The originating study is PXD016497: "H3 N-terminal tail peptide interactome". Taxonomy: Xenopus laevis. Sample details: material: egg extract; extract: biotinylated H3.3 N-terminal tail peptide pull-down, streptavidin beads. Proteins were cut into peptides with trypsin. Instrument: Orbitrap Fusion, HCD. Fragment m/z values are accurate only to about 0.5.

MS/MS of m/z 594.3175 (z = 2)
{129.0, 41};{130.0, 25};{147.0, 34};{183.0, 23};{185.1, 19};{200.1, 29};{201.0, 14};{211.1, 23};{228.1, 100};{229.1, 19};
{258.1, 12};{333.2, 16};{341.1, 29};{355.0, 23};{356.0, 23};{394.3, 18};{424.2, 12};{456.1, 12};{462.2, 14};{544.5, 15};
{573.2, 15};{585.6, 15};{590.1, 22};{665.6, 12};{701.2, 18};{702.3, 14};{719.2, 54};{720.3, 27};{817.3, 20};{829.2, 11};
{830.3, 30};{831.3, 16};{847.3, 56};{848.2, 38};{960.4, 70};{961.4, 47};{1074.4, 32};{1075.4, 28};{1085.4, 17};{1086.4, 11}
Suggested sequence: INLQEQESVK - 0.99
Modified residues: none
Molecular formula: C50H86N14O19
Theoretical neutral mass: 1186.6194 Da
Mass error: +0.9 ppm
Share of listed intensity explained: 69%
Bonds covered: 8 of 9
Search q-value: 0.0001
Precursor neutral mass: 1186.620 Da
Marked peaks: b(2) = 228.1 | y(8) = 960.4 | y(7) = 847.3 | y(6) = 719.2 | y(8) M+1 = 961.4 | y(1)-H2O = 129.0 | y(7) M+1 = 848.2 | y(1) = 147.0 | y(9) = 1074.4 | y(7)-NH3 = 830.3 | a(2) = 200.1 | b(3) = 341.1 | y(6) M+1 = 720.3 | b(2)-NH3 = 211.1 | y(5) = 590.1 | y(6)-H2O = 701.2 | y(7)-NH3 M+1 = 831.3 | y(3) = 333.2 | y(5)-NH3 = 573.2 | y(4) = 462.2 | y(7)++ = 424.2